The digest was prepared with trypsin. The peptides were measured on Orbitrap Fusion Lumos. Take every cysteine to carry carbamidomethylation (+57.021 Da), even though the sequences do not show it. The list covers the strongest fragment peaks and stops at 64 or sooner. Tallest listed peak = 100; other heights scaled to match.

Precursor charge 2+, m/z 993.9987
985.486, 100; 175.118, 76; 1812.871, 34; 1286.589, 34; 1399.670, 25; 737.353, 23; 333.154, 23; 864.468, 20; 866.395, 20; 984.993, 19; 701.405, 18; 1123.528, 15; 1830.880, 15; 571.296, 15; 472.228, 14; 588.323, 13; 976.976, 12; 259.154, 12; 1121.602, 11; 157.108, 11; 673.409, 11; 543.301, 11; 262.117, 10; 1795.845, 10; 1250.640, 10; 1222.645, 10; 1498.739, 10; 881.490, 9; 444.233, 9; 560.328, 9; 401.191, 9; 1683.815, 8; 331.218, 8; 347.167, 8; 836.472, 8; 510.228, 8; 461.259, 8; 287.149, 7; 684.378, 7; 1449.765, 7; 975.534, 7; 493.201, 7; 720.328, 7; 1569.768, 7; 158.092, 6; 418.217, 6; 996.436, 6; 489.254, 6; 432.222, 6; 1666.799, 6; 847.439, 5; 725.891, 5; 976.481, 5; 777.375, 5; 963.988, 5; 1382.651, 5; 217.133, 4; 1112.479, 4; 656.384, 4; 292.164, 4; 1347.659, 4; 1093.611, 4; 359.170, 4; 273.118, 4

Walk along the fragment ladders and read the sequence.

Converting the precursor at m/z 993.9987 (2+) to neutral mass gives 1985.983 Da.

The y ladder begins at 19.018 (water plus a proton) and is read from the C-terminus:
y1 175.118: +156.100 = R
y3 347.167: +172.049 = a gap that could be D + G
y4 510.228: +163.061 = Y
y6 737.353: +227.125 = a gap that could be A + R, or L/I + N, or Q + V
y7 866.395: +129.042 = E
y9 1123.528: +257.133 = a gap that could be A + W, or E + K, or R + T
y10 1286.589: +163.061 = Y
y11 1399.670: +113.081 = L/I
y12 1498.739: +99.069 = V
y13 1569.768: +71.029 = A
y14 1683.815: +114.047 = N
y15 1830.880: +147.065 = F
MH+ - last y ion: 156.11 = R

Here is the b series, read from the N-terminus and starting from a proton (1.007):
b? 418.217: +417.210 = a gap that this step does not resolve
b? 489.254: +71.037 = A
b? 588.323: +99.069 = V
b? 701.405: +113.082 = L/I
b? 864.468: +163.063 = Y
b? 1121.602: +257.134 = a gap that could be A + W, or E + K, or R + T
b? 1250.640: +129.038 = E
b? 1812.871: +562.231 = a gap that this step does not resolve
Subtracting water and the last b ion from MH+: 156.11 = R

From these steps alone: RFNAVLY<gap 257.134>E<gap 227.125>Y<gap 172.049>R. Any L could be I.

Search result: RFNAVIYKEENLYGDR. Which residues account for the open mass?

KE accounts for the 257.134 gap (calc. 257.138).
NL accounts for the 227.125 gap (calc. 227.127).
GD accounts for the 172.049 gap (calc. 172.048).
Total: 1985.996 Da calculated, 1985.983 Da from the precursor.

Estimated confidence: 0.99
Explained peaks: y1-H2O (157.108) | y1-NH3 (158.092) | y1 (175.118) | int FN (262.117) | y2-NH3 (273.118) | b2-NH3 (287.149) | int YK (292.164) | int FNA (333.154) | y3 (347.167) | b3-NH3 (401.191) | b3 (418.217) | int FNAV (432.222) | a4 (461.259) | b4-NH3 (472.228) | b4 (489.254) | y4-NH3 (493.201) | y4 (510.228) | a5 (560.328) | b5-NH3 (571.296) | b5 (588.323) | a6 (673.409) | b6-NH3 (684.378) | b6 (701.405) | y6-NH3 (720.328) | y6 (737.353) | a7 (836.472) | b7-NH3 (847.439) | b7 (864.468) | y7 (866.395) | b8-NH3 (975.534) | precursor-H2O²⁺ (984.993) | precursor-NH3²⁺ (985.486) | a9 (1093.611) | b9 (1121.602) | y9 (1123.528) | a10 (1222.645) | b10 (1250.640) | y10 (1286.589) | b11-NH3 (1347.659) | y11-NH3 (1382.651) | y11 (1399.670) | y12 (1498.739) | y13 (1569.768) | y14-NH3 (1666.799) | y14 (1683.815) | b15-NH3 (1795.845) | b15 (1812.871) | y15 (1830.880)